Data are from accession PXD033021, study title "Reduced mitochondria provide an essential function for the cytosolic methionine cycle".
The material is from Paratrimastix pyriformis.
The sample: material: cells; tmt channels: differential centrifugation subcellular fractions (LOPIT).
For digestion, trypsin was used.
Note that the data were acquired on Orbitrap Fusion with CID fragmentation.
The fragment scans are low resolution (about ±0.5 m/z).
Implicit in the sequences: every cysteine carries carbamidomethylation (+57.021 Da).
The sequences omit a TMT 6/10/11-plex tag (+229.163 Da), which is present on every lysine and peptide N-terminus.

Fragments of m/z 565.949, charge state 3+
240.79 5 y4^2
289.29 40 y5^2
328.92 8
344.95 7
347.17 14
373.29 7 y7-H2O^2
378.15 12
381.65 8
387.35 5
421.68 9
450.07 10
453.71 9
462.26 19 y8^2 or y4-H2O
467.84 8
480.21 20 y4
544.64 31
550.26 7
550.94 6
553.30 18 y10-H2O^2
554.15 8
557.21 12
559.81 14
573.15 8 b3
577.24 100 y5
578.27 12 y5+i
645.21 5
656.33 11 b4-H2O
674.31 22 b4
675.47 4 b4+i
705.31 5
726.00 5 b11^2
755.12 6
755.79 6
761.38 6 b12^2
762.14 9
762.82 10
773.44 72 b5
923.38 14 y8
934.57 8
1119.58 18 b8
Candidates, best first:
* DVETVCGQ[+0.9840]PPHAR 0.95
Mods: deamidation on Q8; Calculated mass: 1694.8249 Da; Cleavages seen: 7 of 12; Neutral mass: 1694.825 Da